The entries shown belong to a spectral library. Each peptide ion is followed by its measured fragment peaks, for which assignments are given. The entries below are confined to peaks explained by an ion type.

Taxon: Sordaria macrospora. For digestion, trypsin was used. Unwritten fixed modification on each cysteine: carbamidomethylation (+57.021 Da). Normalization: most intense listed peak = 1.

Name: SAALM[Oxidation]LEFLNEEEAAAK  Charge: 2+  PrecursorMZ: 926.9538
130.086;0.04 [y1-17]
147.112;0.08 [y1]
159.077;0.18 [b2]
218.149;0.13 [y2]
230.113;0.66 [b3]
233.131;0.08 [int LM[Oxidation]-28]
261.127;0.25 [int LM[Oxidation]]
261.157;0.08 [int FL]
289.189;0.11 [y3]
315.202;0.10 [a4]
325.187;0.08 [b4-18]
332.164;0.13 [int ALM[Oxidation]]
343.197;0.21 [b4]
360.223;0.17 [y4]
374.208;0.04 [int LM[Oxidation]L]
426.234;0.11 [b5-64]
462.237;0.07 [a5]
472.222;0.21 [b5-18]
489.267;0.13 [y5]
490.231;0.18 [b5]
503.251;0.04 [int LM[Oxidation]LE]
539.318;0.13 [b6-64]
575.322;0.05 [a6]
585.306;0.07 [b6-18]
603.317;0.09 [b6]
618.309;0.14 [y6]
668.365;0.10 [b7-64]
714.350;0.06 [b7-18]
729.338;0.04 [y7-18]
732.365;0.06 [b7]
747.352;0.15 [y7]
861.396;0.58 [y8]
879.431;0.04 [b8]
894.952;0.09 [prec-64^2]
974.477;0.48 [y9]
1121.547;1.00 [y10]
1232.577;0.13 [y11-18]
1233.560;0.04 [y11-17]
1250.588;0.97 [y11]
1363.676;0.94 [y12]
1446.714;0.26 [y13-64]
1492.698;0.10 [y13-18]
1510.711;0.32 [y13]
P(correct): 99%